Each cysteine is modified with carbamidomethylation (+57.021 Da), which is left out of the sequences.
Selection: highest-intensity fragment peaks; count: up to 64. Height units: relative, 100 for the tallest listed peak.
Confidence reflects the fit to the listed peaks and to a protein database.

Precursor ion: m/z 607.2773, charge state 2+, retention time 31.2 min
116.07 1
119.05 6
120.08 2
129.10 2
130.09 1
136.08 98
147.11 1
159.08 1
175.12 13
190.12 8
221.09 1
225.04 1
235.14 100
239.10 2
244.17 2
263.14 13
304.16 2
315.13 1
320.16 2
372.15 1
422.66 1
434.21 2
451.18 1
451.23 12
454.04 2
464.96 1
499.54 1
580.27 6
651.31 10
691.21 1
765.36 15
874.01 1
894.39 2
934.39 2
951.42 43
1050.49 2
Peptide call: YVGENAEFER - 99%
Mods: none
Elemental formula: C53H76N14O19
Precursor mass error: -0.9 ppm
Bonds covered: 9 of 9
Protein match: Succinyl-CoA:3-ketoacid coenzyme A transferase 1, mitochondrial (OXCT1, P55809)
Protein positions: 115-124
Organism: Homo sapiens
Labelled peaks:
* 235.14 = a2
* 136.08 = imm(Y)
* 951.42 = y8
* 765.36 = y6
* 175.12 = y1
* 263.14 = b2
* 451.23 = y3
* 651.31 = y5
* 580.27 = y4
* 1050.49 = y9
* 304.16 = y2
* 934.39 = y8-NH3
* 320.16 = b3
* 894.39 = y7
* 120.08 = imm(F)
* 434.21 = y3-NH3
* 315.13 = internal ENA

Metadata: Species sampled: Homo sapiens. Fragmentation | HCD.